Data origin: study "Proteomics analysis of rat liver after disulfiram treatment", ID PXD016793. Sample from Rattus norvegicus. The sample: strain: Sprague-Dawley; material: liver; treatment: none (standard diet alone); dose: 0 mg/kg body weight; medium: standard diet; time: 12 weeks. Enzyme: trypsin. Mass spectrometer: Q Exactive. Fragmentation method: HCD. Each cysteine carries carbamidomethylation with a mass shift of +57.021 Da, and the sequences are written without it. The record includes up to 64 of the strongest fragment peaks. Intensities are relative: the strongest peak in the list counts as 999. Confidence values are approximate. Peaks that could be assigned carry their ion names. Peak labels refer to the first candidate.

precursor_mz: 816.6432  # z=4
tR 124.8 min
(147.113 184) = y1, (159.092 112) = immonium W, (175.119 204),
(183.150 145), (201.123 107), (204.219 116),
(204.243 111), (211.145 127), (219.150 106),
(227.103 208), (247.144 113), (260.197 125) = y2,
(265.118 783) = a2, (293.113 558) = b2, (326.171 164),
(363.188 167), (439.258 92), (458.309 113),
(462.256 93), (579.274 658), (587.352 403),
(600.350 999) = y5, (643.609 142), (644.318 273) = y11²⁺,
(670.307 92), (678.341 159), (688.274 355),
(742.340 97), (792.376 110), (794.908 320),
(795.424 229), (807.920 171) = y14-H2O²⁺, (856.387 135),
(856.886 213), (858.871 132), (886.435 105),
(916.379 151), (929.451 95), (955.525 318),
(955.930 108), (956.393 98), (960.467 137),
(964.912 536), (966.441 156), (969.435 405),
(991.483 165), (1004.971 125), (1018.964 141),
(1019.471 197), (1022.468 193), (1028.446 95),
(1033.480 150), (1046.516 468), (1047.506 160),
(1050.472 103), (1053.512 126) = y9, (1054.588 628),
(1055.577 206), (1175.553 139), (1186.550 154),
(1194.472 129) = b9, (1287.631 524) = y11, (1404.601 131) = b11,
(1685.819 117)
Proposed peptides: {"YEADEWDREPLQVFVVPHSHNDPGWLK": "90%"}
Mass error: -1.1 ppm; Bonds covered: 8 of 26; Taxon: Rattus norvegicus; Order not fixed by the main ion series: Y1-E2, A3-E9, P10-L11, Q12-V16, P17-H18, S19-D22, P23-W25